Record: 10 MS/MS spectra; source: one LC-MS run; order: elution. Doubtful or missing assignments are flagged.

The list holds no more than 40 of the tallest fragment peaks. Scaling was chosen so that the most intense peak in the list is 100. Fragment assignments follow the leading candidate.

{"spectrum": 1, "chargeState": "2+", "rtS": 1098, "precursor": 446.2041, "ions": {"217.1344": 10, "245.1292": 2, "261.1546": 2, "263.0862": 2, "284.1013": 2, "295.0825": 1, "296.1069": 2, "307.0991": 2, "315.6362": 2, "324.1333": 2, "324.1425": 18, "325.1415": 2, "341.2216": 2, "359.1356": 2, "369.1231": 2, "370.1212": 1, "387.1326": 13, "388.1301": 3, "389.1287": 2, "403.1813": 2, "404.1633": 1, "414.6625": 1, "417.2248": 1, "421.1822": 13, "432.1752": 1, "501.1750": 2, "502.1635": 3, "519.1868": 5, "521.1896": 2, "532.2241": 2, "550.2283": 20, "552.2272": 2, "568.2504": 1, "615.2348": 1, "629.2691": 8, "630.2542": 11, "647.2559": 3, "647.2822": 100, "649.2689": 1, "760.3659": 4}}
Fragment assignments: 261.15 [y2 +NK], 421.18 [y3 +C(+57.02)], 550.23 [y4 +E], 647.28 [y5 +P], 324.14 [y5(2+)], 760.37 [y6 +L], 245.13 [b2 +ML], 404.16 [y3-NH3], 532.22 [y4-H2O], 629.27 [y5-H2O], 630.25 [y5-NH3], 315.64 [y5-NH3(2+)], 217.13 [a2], 369.12 [int PEC(+57.02)-H2O], 387.13 [int PEC(+57.02)], 501.18 [int PEC(+57.02)N]
Call: MLPEC(+57.02)NK, probability 99%
Explained intensity: 82% | Precursor neutral mass: 890.394 Da

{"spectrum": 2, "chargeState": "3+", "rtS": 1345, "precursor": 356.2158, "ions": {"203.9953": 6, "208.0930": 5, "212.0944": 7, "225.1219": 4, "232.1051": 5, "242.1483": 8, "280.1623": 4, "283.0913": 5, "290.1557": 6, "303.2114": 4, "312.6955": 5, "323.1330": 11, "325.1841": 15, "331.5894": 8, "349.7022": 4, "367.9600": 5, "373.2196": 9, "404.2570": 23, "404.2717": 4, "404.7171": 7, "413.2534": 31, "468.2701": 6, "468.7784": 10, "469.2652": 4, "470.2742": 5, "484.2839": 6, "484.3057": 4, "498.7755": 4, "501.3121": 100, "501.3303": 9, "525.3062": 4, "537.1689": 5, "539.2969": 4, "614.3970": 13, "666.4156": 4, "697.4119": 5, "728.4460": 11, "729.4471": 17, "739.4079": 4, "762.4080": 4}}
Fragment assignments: 303.21 [y2 +RK], 404.26 [y3 +T], 501.31 [y4 +P], 614.40 [y5 +I], 728.45 [y6 +N], 413.25 [y7(2+) +P], 242.15 [b2 +IQ], 484.28 [y4-NH3], 468.27 [y8-H2O(2+)], 225.12 [b2-NH3], 325.18 [int PNI]
Call: IQPNIPTRK, probability 99%
Explained intensity: 56% | Precursor neutral mass: 1065.626 Da

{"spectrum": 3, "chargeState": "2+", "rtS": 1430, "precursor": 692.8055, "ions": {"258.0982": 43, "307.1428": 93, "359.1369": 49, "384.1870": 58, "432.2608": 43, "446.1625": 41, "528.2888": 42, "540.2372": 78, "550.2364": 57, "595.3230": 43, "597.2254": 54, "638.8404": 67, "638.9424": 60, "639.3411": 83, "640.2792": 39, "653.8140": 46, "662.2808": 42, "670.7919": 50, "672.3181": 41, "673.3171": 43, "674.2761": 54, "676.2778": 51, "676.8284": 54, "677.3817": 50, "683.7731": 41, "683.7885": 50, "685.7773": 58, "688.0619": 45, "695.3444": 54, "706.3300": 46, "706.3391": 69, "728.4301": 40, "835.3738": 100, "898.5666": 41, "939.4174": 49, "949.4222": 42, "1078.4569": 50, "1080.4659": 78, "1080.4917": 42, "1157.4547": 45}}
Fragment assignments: 307.14 [y2 +C(+57.02)K], 939.42 [y7], 706.33 [b5], 835.37 [b6 +E], 949.42 [b7 +N], 1078.46 [b8 +E], 683.79 [prec-H2O(2+)]
Call: RC(+57.02)EIFENEC(+57.02)K, probability 99%
Explained intensity: 20% | Precursor neutral mass: 1383.596 Da

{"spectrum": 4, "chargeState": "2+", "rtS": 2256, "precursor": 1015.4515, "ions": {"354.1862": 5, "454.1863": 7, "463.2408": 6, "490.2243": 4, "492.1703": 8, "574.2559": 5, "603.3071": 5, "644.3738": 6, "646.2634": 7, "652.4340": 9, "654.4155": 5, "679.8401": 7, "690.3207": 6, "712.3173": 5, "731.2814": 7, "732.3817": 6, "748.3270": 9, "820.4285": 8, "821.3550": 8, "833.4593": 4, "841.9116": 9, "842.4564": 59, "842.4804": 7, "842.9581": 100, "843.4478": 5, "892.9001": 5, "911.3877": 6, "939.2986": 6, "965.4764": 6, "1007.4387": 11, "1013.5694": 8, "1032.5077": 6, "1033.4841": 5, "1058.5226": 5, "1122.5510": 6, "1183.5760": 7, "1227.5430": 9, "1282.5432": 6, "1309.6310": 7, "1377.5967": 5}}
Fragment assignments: 603.31 [y5], 1032.51 [y9], 490.22 [b4], 748.33 [b6 +EE], 911.39 [b7 +Y], 892.90 [y15-H2O(2+)], 731.28 [b6-NH3], 1282.54 [b11-NH3]
Call: LNDFEEYSDSVQENNVK, probability 90%
Explained intensity: 12% | Precursor neutral mass: 2028.888 Da

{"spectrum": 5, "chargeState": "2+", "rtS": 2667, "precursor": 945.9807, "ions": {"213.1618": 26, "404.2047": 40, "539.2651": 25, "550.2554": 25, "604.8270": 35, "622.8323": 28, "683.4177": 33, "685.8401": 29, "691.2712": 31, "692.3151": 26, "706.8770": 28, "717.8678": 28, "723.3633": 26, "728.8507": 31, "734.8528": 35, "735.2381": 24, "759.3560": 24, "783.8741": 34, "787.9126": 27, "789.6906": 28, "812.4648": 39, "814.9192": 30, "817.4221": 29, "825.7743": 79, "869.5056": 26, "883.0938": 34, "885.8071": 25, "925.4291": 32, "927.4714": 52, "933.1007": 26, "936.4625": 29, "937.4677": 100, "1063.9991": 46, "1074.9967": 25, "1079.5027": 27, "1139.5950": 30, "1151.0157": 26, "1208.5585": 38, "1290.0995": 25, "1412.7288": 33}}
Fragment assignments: 1079.50 [y9], 1208.56 [y10 +E], 683.42 [b6], 812.46 [b7 +E], 937.47 [prec-NH3(2+)]
Call: QIVTQIEQENLSEMTK, probability 60%; something else, probability 40%
Precursor neutral mass: 1889.947 Da

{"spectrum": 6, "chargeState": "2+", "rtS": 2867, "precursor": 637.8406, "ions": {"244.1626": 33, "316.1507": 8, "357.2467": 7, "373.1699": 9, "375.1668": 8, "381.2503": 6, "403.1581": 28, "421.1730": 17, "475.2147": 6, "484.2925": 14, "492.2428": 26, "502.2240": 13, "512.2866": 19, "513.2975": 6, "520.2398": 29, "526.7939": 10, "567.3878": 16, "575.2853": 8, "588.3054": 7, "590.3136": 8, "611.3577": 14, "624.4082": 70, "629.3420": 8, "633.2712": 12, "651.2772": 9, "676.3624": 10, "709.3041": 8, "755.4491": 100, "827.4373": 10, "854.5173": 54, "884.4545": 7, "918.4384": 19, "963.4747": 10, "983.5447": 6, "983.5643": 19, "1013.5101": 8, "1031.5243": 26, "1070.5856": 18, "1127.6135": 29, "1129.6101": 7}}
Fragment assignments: 244.16 [y2 +PK], 357.25 [y3 +I], 567.39 [y5 +PL], 624.41 [y6 +G], 755.45 [y7 +M], 854.52 [y8 +V], 983.56 [y9 +E], 1070.59 [y10 +S], 1127.61 [y11 +G], 421.17 [b4], 520.24 [b5 +V], 651.28 [b6 +M], 918.44 [b9 +GPL], 1031.52 [b10 +I], 526.79 [y10-H2O(2+)], 403.16 [b4-H2O], 502.22 [b5-H2O], 633.27 [b6-H2O], 1013.51 [b10-H2O], 492.24 [a5], 316.15 [int SEV], 373.17 [int GSEV], 381.25 [int GPLI]
Call: FGSEVMGPLIPK, probability 99%
Explained intensity: 78% | Precursor neutral mass: 1273.667 Da

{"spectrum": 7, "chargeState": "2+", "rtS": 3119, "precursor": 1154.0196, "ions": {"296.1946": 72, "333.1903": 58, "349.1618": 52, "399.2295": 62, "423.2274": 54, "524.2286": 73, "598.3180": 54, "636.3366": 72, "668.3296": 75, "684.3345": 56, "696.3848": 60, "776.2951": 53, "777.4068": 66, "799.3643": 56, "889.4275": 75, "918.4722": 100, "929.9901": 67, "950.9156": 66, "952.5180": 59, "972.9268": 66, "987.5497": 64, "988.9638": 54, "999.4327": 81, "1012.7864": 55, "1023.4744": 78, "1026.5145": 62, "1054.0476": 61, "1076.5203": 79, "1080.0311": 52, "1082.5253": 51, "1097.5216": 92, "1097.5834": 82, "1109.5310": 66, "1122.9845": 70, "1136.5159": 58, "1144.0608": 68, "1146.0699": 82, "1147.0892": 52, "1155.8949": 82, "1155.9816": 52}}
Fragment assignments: 423.23 [y3 +FEK], 684.33 [y5 +NF], 1097.52 [y9], 950.92 [y16(2+)]
Call: YVGSC(+57.02)SEIENAVEANNFFEK, probability 60%; something else, probability 40%
Precursor neutral mass: 2306.025 Da

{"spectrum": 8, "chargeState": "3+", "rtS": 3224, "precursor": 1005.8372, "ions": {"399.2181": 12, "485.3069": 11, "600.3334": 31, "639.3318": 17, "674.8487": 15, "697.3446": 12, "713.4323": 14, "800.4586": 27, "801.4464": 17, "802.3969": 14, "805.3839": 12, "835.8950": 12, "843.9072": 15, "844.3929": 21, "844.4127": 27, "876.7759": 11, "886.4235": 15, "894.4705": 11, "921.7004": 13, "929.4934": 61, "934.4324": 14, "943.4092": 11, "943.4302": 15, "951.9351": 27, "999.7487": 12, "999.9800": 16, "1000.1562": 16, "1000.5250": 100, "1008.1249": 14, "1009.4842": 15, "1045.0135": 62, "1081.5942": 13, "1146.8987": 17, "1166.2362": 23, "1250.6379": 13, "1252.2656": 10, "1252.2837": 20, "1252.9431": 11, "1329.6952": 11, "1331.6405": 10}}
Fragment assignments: 485.31 [y4], 600.33 [y5 +D], 713.43 [y6 +I], 800.46 [y7 +S], 929.49 [y8 +E], 1000.53 [y9 +A], 1329.70 [y12 +DTI], 886.42 [b8], 1000.16 [prec-NH3(3+)]
Call: EIINTNSNTNQTENIDTIAESIDQPIK, probability 90%
Explained intensity: 36% | Precursor neutral mass: 3014.490 Da

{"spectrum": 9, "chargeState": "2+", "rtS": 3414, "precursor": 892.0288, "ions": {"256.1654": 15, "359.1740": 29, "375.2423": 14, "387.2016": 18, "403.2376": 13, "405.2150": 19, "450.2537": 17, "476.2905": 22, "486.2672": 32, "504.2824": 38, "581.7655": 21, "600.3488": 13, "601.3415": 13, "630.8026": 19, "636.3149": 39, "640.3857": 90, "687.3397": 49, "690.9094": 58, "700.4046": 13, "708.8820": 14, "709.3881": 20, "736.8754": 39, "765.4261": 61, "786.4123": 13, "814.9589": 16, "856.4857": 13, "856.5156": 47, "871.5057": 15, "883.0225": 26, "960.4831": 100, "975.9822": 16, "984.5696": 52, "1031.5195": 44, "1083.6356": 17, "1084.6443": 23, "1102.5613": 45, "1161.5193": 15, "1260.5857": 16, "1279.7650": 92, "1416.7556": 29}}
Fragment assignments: 856.52 [y8], 984.57 [y9 +Q], 1083.64 [y10 +V], 1279.77 [y12 +PV], 640.39 [y12(2+)], 690.91 [y13(2+) +T], 256.17 [b3 +VVG], 403.24 [b4 +F], 504.28 [b5 +T], 601.34 [b6 +P], 700.40 [b7 +V], 486.27 [b5-H2O], 375.24 [a4], 476.29 [a5], 883.02 [prec-H2O(2+)], 405.22 [int VGFT], 1084.64 [y10 iso1]
Call: VVGFTPVVQPAEISVLK, probability 90%
Explained intensity: 47% | Precursor neutral mass: 1782.043 Da

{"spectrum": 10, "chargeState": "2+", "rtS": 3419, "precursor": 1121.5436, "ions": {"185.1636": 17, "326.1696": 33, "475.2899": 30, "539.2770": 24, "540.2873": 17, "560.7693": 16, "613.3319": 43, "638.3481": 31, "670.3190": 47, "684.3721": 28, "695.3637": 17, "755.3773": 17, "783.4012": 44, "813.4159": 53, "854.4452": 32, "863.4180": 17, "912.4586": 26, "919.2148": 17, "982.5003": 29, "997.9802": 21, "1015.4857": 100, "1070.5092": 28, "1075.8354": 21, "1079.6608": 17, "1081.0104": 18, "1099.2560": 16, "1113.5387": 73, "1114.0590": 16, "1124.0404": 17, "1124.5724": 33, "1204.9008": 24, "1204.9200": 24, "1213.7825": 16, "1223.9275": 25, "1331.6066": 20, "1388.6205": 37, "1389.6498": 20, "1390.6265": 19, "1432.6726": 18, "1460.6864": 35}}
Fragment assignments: 475.29 [y4], 638.35 [y5 +Y], 1331.61 [y11], 1388.62 [y12 +G], 539.28 [b5], 670.32 [b6 +M], 783.40 [b7 +I], 854.45 [b8 +A], 982.50 [b10 +GA], 326.17 [int PLD]
Call: VNPLDMIAGANEDTYYQVTK, probability 90%
Explained intensity: 29% | Precursor neutral mass: 2241.073 Da

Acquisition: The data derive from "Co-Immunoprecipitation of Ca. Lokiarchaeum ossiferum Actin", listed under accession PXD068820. The sample was obtained from Candidatus Lokiarchaeum ossiferum. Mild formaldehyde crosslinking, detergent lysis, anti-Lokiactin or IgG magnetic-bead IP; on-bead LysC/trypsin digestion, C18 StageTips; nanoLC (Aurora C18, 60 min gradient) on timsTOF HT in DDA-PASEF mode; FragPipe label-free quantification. Sample conditions: material: formaldehyde-crosslinked cell lysate; treatment: IgG beads (control); extract: immunoprecipitation, on-bead digest. Enzyme used for proteolysis: trypsin. Run on timsTOF HT.